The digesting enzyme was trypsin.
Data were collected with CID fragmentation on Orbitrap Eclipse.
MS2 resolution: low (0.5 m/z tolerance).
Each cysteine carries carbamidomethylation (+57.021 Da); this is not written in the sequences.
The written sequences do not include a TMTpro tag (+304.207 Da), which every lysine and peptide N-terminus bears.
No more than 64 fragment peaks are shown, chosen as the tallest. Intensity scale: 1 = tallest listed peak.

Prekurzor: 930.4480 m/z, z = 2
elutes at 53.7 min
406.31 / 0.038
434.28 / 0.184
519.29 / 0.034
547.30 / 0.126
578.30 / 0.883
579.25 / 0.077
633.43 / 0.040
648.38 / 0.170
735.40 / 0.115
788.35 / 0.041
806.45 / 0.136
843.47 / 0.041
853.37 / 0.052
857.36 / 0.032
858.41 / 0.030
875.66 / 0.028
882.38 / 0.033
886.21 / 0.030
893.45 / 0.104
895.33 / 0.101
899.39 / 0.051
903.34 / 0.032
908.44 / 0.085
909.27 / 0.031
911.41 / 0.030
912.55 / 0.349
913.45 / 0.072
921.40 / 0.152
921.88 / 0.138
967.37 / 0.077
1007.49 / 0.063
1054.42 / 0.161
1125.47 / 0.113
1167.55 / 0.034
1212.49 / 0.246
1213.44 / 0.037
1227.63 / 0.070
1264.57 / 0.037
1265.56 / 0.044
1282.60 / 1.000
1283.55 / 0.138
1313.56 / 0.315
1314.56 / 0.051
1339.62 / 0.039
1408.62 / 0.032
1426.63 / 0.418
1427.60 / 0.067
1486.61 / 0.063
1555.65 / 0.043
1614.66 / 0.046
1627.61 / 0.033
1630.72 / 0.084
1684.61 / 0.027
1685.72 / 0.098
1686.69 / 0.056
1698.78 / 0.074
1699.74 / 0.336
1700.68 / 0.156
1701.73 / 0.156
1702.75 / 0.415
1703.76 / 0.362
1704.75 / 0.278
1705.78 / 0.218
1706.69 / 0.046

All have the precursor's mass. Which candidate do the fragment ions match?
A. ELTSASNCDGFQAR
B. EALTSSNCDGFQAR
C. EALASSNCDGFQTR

Select A (ELTSASNCDGFQAR). The b and y ion matches total 21 for A, 15 for B and 3 for C.

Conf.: almost certain, 99%
Ions assigned:
1282.60: b_9
578.30: y_5
1426.63: y_13
1313.56: y_12
1212.49: y_11
434.28: b_1
648.38: b_3
1054.42: y_9
921.40: parent-H2O++
1283.55: b_9 isotope
806.45: b_5
547.30: b_2
735.40: b_4
1125.47: y_10
893.45: b_6
1685.72: b_13
579.25: y_5 isotope
967.37: y_8
1427.60: y_13 isotope
1486.61: b_11
1007.49: b_7
1686.69: b_13 isotope
853.37: y_7
1314.56: y_12 isotope
1614.66: b_12
1265.56: b_9-NH3
788.35: b_5-H2O
1339.62: b_10
406.31: a_1
1264.57: b_9-H2O
1213.44: y_11 isotope
1167.55: b_8
1408.62: y_13-H2O